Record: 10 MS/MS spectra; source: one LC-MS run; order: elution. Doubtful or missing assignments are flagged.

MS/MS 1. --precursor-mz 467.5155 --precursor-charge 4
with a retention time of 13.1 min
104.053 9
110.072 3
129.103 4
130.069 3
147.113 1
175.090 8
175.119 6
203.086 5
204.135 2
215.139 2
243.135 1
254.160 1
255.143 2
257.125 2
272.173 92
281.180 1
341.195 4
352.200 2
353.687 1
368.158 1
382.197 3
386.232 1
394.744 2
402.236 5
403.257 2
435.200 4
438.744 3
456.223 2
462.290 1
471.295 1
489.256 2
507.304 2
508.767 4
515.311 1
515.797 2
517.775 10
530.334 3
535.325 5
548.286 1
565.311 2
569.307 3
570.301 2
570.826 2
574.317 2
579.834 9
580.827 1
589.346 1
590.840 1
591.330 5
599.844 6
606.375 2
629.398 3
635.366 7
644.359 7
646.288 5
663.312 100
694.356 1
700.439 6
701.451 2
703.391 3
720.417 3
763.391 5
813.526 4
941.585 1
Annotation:
110.072 Imm-H
129.103 b2++
147.113 y1+
204.135 y2+
254.160 b4++
341.195 y3+
352.200 b6-NH3++
353.687 y6++
382.197 y7++
438.744 y8++
456.223 y4+
507.304 b4+
508.767 y10-H2O++
517.775 y10++
565.311 y11-H2O++
569.307 y5+
574.317 y11++
589.346 b5-NH3+
606.375 b5+
703.391 b6-NH3+
720.417 b6+
763.391 y7+
Proposed sequence: KKPH[+15.9949]VNIGTIGHIDHGK (confidence 60%); or KKP[+15.9949]HVNIGTIGHIDHGK (confidence 15%)
The doubt is over which residue is modified.

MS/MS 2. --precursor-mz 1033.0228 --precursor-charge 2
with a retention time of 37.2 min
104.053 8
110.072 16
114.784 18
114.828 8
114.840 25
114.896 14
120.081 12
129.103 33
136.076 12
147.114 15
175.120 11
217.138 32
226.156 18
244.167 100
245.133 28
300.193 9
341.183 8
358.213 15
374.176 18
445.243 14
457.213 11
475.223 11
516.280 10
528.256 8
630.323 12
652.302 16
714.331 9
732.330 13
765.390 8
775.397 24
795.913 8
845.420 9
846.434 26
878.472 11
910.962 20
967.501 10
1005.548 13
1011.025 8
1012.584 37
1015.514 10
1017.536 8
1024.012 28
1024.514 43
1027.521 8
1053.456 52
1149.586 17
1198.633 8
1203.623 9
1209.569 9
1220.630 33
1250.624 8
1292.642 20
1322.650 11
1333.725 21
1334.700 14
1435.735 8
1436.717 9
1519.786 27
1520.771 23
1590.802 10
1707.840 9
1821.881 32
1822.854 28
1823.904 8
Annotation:
104.053 Imm-M
129.103 y1-H2O+
147.114 y1+
217.138 a2+
226.156 y2-H2O+
244.167 y2+
245.133 b2+
341.183 y3-NH3+
358.213 y3+
374.176 b3+
445.243 y4+
457.213 b4-H2O+
475.223 b4+
516.280 y5+
528.256 b5-H2O+
630.323 y6+
732.330 b7+
795.913 y16++
845.420 b8+
846.434 y17++
910.962 y18++
967.501 y19++
1012.584 y10+
1024.012 prec-H2O++
1024.514 prec-NH3++
1053.456 b10+
1149.586 y11+
1203.623 y12-NH3+
1209.569 b12+
1220.630 y12+
1322.650 b13+
1333.725 y13+
1435.735 b14+
1519.786 y15+
1590.802 y16+
1707.840 b17+
1821.881 b18+
Proposed sequence: MLETAGEIADGVLINASNPK plus a sodium ion in place of a proton (+21.982 Da), site not determined (confidence 90%)

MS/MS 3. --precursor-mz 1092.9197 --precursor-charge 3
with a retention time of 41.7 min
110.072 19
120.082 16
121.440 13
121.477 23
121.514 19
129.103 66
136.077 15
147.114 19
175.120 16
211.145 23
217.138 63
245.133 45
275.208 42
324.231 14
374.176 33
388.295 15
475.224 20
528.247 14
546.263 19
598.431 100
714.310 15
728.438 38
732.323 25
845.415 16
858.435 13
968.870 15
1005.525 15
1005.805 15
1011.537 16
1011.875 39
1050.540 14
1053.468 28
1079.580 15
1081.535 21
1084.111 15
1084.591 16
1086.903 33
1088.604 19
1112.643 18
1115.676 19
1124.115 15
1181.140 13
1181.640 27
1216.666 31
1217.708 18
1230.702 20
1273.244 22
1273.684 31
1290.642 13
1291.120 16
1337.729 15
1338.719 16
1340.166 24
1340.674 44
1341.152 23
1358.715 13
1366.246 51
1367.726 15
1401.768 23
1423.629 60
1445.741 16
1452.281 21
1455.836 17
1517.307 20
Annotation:
120.082 Imm-F
129.103 y1-H2O+
147.114 y1+
211.145 PL internal
217.138 a2+
245.133 b2+
275.208 y2+
324.231 PLI internal
374.176 b3+
388.295 y3+
475.224 b4+
528.247 b5-H2O+
546.263 b5+
598.431 y5+
714.310 b7-H2O+
728.438 y13++
732.323 b7+
845.415 b8+
1011.537 y29+++
1011.875 y29+++ 13C
1053.468 b10+
1081.535 b21++
1084.111 y20++
1086.903 prec-H2O+++
1112.643 y21++
1115.676 y10+
1181.140 y22++
1181.640 y22++ 13C
1216.666 y23++
1230.702 y11+
1290.642 b25++
1337.729 y25++
1340.166 b26++
1340.674 b26++ 13C
1366.246 y26++
1401.768 y27++
1452.281 y28++
1455.836 y13+
Proposed sequence: MLETAGEIADGVLINASNPKDFEAAVPLIKK with a sodium ion in place of a proton (+21.982 Da) (unlocalised) (confidence 90%)

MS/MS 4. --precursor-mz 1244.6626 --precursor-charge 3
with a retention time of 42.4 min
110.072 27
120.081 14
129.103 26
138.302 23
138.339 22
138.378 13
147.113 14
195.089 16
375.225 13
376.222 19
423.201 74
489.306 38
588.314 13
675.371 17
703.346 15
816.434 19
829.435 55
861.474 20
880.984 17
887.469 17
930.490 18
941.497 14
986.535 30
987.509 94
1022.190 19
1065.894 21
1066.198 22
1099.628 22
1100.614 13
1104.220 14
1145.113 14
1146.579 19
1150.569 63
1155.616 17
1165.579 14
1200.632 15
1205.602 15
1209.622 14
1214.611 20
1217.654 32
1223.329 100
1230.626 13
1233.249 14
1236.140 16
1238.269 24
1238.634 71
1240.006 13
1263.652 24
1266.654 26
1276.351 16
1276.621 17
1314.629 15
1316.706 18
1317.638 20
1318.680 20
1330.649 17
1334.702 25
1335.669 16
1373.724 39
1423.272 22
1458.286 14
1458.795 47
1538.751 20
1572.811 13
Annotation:
129.103 y1-H2O+
147.113 y1+
376.222 y4+
489.306 y5+
588.314 b5+
675.371 y7+
703.346 b6+
816.434 b7+
861.474 y9+
887.469 b8+
986.535 b9+
1099.628 b10+
1145.113 y22++
1200.632 y12-NH3+
1209.622 y23++
1217.654 y12+
1223.329 prec-CH4SO+++
1266.654 y25++
1373.724 y27++
1423.272 y28++
1458.795 y29++
1572.811 y31++
Proposed sequence: KAM[+15.9949]LQDIAVLTGGQ[+0.9840]VVSEDMGIKLENISVADLGTAK (confidence 60%); or KAM[+15.9949]LQDIAVLTGGQVVSEDMGIKLEN[+0.9840]ISVADLGTAK (confidence 10%)
The doubt is over which residue is modified.

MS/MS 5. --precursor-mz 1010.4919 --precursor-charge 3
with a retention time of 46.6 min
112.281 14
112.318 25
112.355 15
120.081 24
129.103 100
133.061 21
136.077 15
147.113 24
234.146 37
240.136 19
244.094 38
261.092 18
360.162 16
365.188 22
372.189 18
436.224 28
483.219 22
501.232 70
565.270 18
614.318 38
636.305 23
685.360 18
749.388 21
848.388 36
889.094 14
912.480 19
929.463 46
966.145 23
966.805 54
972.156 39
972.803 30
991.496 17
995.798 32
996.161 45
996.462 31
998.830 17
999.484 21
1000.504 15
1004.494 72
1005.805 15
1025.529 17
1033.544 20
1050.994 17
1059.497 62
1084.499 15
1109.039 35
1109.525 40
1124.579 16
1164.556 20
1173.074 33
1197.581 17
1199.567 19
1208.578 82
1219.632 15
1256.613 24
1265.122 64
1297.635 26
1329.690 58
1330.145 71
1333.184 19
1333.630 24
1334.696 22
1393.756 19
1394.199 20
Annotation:
129.103 y1-H2O+
147.113 y1+
234.146 y2+
244.094 b2+
365.188 y3+
372.189 b3+
436.224 y4+
483.219 b4-H2O+
501.232 b4+
565.270 y5+
614.318 b5+
636.305 y6+
685.360 b6+
749.388 y7+
848.388 b16++
912.480 b8+
929.463 y27+++
972.156 y28+++
1004.494 prec-H2O+++
1033.544 y10+
1050.994 y21-NH3++
1059.497 y21++
1084.499 b21++
1109.039 y22++
1164.556 y23-NH3++
1173.074 y23++
1197.581 b23++
1199.567 y24-H2O++
1208.578 y24++
1256.613 y25-NH3++
1265.122 y25++
1297.635 b25++
1334.696 y13+
Proposed sequence: DQKEIAQVGTISANSDSTIGNIIAEAMSK with a potassium ion in place of a proton (+37.956 Da); the site is not settled (confidence 90%)

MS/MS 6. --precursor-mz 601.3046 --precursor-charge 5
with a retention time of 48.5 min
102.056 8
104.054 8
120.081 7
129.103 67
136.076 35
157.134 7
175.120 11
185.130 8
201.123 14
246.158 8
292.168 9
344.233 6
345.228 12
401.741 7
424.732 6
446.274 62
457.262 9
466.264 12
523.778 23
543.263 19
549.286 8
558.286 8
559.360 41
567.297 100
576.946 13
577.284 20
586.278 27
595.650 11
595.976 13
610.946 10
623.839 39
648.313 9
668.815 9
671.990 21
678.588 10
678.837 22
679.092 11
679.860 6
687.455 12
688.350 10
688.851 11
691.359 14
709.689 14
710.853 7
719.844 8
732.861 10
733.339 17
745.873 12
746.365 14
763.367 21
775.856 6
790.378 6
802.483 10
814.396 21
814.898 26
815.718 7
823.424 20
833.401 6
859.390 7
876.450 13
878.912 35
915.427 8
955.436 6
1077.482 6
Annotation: nothing assigned
Proposed sequence: none found

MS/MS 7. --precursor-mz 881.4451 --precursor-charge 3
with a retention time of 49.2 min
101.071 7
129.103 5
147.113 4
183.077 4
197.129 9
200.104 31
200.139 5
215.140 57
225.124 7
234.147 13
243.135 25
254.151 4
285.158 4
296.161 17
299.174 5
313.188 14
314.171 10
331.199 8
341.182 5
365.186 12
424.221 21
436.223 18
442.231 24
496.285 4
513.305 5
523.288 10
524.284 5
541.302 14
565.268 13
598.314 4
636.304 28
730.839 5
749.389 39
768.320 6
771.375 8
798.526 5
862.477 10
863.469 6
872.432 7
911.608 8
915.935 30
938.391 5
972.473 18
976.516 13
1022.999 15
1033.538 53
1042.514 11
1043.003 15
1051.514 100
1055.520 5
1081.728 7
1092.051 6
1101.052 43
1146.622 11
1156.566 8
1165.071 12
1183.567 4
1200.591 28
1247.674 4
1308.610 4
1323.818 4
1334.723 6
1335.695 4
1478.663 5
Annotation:
101.071 Imm-Q
129.103 y1-H2O+
147.113 y1+
200.104 AQ internal
215.140 a2+
225.124 b2-H2O+
234.147 y2+
243.135 b2+
285.158 QVG internal
296.161 b3-H2O+
299.174 AQV internal
313.188 IAQ internal
314.171 b3+
365.186 y3+
424.221 b4-H2O+
436.223 y4+
442.231 b4+
513.305 a5+
523.288 b5-H2O+
541.302 b5+
565.268 y5+
636.304 y6+
749.389 y7+
862.477 y8+
915.935 y18++
972.473 y19++
976.516 y9+
1022.999 y20++
1033.538 y10+
1042.514 y21-H2O++
1043.003 y21-NH3++
1051.514 y21++
1101.052 y22++
1146.622 y11+
1156.566 y23-NH3++
1165.071 y23++
1200.591 y24++
1247.674 y12+
1308.610 b13+
Proposed sequence: EIAQVGTISANSDSTIGNIIAEAMSK with a sodium ion in place of a proton (+21.982 Da); the site is not settled (confidence 90%)

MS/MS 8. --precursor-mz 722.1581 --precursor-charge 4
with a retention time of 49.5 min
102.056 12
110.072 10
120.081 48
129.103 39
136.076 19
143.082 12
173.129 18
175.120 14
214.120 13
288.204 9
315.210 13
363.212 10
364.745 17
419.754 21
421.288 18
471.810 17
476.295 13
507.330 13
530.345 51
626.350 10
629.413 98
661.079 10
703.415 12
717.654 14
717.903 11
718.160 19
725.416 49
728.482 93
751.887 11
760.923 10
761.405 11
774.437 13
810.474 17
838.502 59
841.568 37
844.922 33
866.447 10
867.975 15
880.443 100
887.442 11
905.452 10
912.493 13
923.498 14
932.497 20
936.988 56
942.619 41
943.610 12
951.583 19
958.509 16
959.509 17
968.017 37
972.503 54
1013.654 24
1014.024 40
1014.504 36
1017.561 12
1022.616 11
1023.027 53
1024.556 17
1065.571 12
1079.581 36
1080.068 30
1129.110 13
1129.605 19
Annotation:
102.056 Imm-E
175.120 y1+
214.120 VN internal
288.204 y2+
315.210 y5++
363.212 b6++
364.745 y6++
419.754 b7++
421.288 y7++
471.810 y8++
476.295 b8++
507.330 y9++
530.345 y4+
626.350 b5+
629.413 y5+
717.654 prec-H2O++++
717.903 prec-NH3++++
718.160 prec-NH3++++ 13C
725.416 b6+
728.482 y6+
751.887 b13++
760.923 y14++
838.502 b7+
841.568 y7+
844.922 b15++
867.975 y16++
880.443 b16++
923.498 y17-H2O++
932.497 y17++
936.988 b17++
942.619 y8+
951.583 b8+
959.509 y18-NH3++
968.017 y18++
972.503 b18++
1013.654 y9+
1014.024 b19-H2O++
1014.504 b19-NH3++
1022.616 b9+
1023.027 b19++
1024.556 y19++
1129.110 b21++
1129.605 b21++ 13C
Proposed sequence: MQRPLVIIAEDVDGEALATLVVNKLR with a sodium ion in place of a proton (+21.982 Da) (unlocalised) (confidence 90%)

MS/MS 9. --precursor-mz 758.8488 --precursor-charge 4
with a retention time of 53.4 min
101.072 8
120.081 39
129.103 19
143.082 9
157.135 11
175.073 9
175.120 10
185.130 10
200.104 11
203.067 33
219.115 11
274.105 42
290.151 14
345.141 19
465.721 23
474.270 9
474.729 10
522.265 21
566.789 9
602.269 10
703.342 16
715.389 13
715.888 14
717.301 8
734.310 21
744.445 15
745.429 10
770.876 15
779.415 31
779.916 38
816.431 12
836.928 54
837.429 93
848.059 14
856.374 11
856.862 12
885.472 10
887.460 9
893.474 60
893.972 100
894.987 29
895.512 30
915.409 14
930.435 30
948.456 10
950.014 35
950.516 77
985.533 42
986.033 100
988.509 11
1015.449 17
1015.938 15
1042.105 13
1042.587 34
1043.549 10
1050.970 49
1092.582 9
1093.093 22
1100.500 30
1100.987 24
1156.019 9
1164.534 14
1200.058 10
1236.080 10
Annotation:
101.072 Imm-Q
120.081 Imm-F
129.103 y1-H2O+
175.073 a2+
203.067 b2+
274.105 b3+
290.151 AAF internal
345.141 b4+
474.270 y5+
703.342 y7+
816.431 y8+
887.460 y9+
915.409 y19++
988.509 y10+
1015.449 y21++
1050.970 y22++
1100.500 y23++
1156.019 y24-NH3++
1164.534 y24++
1200.058 y25++
Proposed sequence: SDAAFAAAQVAEAAAAEAGFADTALNDAAQGK with a calcium ion in place of two protons (+37.947 Da) (unlocalised) (confidence 40%)

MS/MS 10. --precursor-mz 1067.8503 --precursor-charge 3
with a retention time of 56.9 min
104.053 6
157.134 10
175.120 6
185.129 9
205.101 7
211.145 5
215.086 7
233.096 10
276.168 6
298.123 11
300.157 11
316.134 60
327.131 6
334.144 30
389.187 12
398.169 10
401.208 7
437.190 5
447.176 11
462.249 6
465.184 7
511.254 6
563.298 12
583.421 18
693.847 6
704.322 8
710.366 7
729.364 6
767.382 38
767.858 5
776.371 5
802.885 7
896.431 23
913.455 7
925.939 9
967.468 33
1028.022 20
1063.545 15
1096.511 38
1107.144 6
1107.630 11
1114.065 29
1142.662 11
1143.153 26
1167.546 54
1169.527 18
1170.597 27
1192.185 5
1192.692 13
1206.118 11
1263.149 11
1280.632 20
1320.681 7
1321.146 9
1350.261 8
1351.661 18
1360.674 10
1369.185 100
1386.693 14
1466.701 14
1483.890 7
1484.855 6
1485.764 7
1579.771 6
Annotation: nothing assigned
Proposed sequence: no peptide assigned

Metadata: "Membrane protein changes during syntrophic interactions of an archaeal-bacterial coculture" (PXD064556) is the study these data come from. Organisms in this study: Nitratidesulfovibrio vulgaris str. Hildenborough and Methanococcus maripaludis S2. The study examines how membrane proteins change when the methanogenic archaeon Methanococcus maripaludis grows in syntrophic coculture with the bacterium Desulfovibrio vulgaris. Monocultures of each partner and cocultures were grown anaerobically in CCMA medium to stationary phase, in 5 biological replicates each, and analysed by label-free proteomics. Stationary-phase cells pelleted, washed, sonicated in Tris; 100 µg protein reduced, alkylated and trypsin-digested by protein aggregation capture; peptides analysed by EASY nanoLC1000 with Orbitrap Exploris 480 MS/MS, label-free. Recorded for this sample: material: whole cells; medium: CCMA medium, anaerobic, 37 °C; time: stationary phase. Digest: trypsin. Acquisition details: instrument Orbitrap Exploris 480, fragmentation HCD.